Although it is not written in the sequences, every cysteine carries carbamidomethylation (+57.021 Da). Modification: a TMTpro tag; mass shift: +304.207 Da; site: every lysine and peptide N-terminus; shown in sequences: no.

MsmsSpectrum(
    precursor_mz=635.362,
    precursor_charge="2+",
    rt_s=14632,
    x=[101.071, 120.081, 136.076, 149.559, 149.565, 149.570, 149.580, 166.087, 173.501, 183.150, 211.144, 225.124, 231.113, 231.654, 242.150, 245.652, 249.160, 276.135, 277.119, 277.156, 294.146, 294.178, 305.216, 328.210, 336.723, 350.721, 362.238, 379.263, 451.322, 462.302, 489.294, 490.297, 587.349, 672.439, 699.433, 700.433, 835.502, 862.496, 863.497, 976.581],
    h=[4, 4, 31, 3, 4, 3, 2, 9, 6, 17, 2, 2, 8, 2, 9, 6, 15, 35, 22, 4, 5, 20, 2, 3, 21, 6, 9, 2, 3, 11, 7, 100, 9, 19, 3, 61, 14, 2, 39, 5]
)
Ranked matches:
- GQPIYIQF 99%
Theoretical neutral mass: 1268.7090 Da
Protein match: Polypyrimidine tract-binding protein 1 (Ptbp1, P17225)
Position in protein: 122-129
Protein's organism: Mus musculus
Neutral mass: 1268.709 Da
Ions assigned: 101.07 imm(Q), 120.08 imm(F), 136.08 imm(Y), 166.09 y1, 183.15 internal-PI-CO, 211.14 internal-PI, 242.15 internal-IQ, 249.16 internal-IY-CO, 276.14 y2-H2O, 277.12 y2-NH3, 277.16 internal-IY, 294.15 y2, 305.22 cleaved tag, 362.24 b1, 462.30 a2, 490.30 b2, 587.35 b3, 672.44 a4, 700.43 b4, 835.50 a5, 863.50 b5, 976.58 b6

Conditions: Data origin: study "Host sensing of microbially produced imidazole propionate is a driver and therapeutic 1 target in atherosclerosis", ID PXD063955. The sample was taken from Mus musculus. Cleavage enzyme: trypsin. Tandem mass spectra were obtained on Orbitrap Fusion by means of HCD fragmentation.